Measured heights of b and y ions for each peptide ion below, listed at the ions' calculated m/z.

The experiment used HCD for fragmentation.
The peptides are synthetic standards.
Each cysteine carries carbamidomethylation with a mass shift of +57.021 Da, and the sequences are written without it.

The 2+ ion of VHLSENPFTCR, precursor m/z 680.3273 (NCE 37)
175.119 : 10 y1
237.135 : 100 b2
335.150 : 3 y2
350.219 : 34 b3
436.197 : 4 y3
437.251 : 3 b4
583.266 : 2 y4
630.793 : 9 y10^2
680.318 : 47 y5
794.361 : 21 y6
923.404 : 12 y7
1010.436 : 72 y8
1123.520 : 79 y9
1260.579 : 1 y10

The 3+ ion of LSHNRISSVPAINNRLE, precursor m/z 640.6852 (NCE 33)
148.060 : 31 y1
201.123 : 7 b2
261.145 : 5 y2
304.667 : 8 b5^2
338.182 : 3 b3
361.209 : 2 b6^2
404.725 : 12 b7^2
417.246 : 3 y3
448.241 : 43 b8^2
463.756 : 66 y8^2
497.775 : 16 b9^2
531.289 : 7 y4
546.301 : 5 b10^2
581.820 : 7 b11^2
608.326 : 6 b5
645.331 : 36 y5
758.416 : 37 y6
791.937 : 9 y14^2
808.442 : 5 b7
829.453 : 33 y7
830.456 : 15 b15^2
860.466 : 9 y15^2
895.474 : 16 b8
903.982 : 10 y16^2
926.505 : 100 y8
994.543 : 42 b9
1112.606 : 3 y10
1162.633 : 5 b11

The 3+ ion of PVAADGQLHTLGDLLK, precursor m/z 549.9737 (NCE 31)
147.113 : 34 y1
197.128 : 53 b2
260.197 : 14 y2
268.166 : 17 b3
339.203 : 5 b4
373.281 : 17 y3
445.230 : 4 b9^2
448.764 : 8 y8^2
454.230 : 6 b5
488.308 : 2 y4
495.754 : 4 b10^2
505.306 : 3 y9^2
511.251 : 1 b6
545.329 : 12 y5
552.296 : 1 b11^2
597.846 : 24 y11^2
638.320 : 24 b13^2
639.310 : 9 b7
655.359 : 33 y12^2
658.413 : 10 y6
690.878 : 26 y13^2
694.862 : 3 b14^2
726.396 : 100 y14^2
751.404 : 1 b15^2
752.394 : 3 b8
759.461 : 25 y7
775.930 : 26 y15^2
889.453 : 3 b9
896.520 : 24 y8
1009.604 : 9 y9
1309.711 : 1 y12

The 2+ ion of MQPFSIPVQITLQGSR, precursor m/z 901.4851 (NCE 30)
175.119 : 2 y1
260.106 : 16 b2
319.172 : 2 y3
357.159 : 2 b3
447.231 : 2 y4
504.228 : 1 b4
549.817 : 3 y10^2
560.315 : 2 y5
591.260 : 2 b5
661.363 : 5 y6
704.344 : 2 b6
771.936 : 3 y14^2
774.447 : 3 y7
902.505 : 6 y8
1001.574 : 3 y9
1098.627 : 100 y10
1211.711 : 6 y11
1298.743 : 9 y12
1445.811 : 2 y13
1542.864 : 13 y14

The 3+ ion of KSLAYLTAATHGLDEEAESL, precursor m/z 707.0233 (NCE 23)
132.102 : 16 y1
219.134 : 59 y2
348.177 : 4 y3
400.255 : 1 b4
419.214 : 1 y4
563.319 : 2 b5
579.319 : 1 b11^2
664.372 : 6 b13^2
676.403 : 2 b6
721.886 : 6 b14^2
786.407 : 12 b15^2
848.488 : 2 b8
850.928 : 45 b16^2
886.447 : 56 b17^2
919.525 : 1 b9
950.968 : 100 b18^2
994.484 : 20 b19^2

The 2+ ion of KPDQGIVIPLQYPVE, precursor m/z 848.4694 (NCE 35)
148.060 : 3 y1
226.155 : 3 b2
247.129 : 17 y2
341.182 : 2 b3
344.182 : 100 y3
469.241 : 2 b4
474.779 : 4 b9^2
507.245 : 32 y4
526.262 : 2 b5
639.346 : 11 b6
676.882 : 2 b12^2
738.414 : 24 b7
845.440 : 6 y7
851.499 : 64 b8
948.551 : 2 b9
1061.635 : 9 b10
1189.694 : 12 b11
1352.757 : 11 b12

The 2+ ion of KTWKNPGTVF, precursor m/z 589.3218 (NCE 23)
166.086 : 11 y1
230.150 : 10 b2
265.155 : 13 y2
416.229 : 3 b3
457.248 : 13 b8^2
506.782 : 100 b9^2
520.277 : 19 y5
525.274 : 4 y9^2
544.324 : 9 b4
634.320 : 8 y6
658.367 : 11 b5
762.414 : 7 y7
812.441 : 3 b7
913.489 : 14 b8
948.494 : 21 y8
1012.557 : 4 b9
1049.542 : 40 y9

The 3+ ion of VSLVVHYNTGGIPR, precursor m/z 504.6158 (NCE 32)
175.119 : 4 y1
187.108 : 26 b2
272.172 : 18 y2
300.192 : 27 b3
318.197 : 1 b6^2
385.256 : 2 y3
399.260 : 5 b4
442.277 : 8 y4
507.759 : 100 y9^2
557.294 : 44 y10^2
600.346 : 15 y6
606.828 : 33 y11^2
663.370 : 45 y12^2
706.886 : 78 y13^2
714.389 : 42 y7
877.453 : 74 y8
1014.512 : 43 y9
1113.580 : 15 y10
1212.648 : 2 y11

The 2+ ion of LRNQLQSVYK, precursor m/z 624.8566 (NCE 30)
147.113 : 72 y1
310.176 : 100 y2
384.235 : 3 b3
409.245 : 10 y3
420.738 : 20 b7^2
470.272 : 3 b8^2
496.277 : 23 y4
512.294 : 5 b4
624.335 : 96 y5
753.437 : 29 b6
840.469 : 32 b7
939.537 : 98 b8
979.521 : 13 y8
1102.600 : 54 b9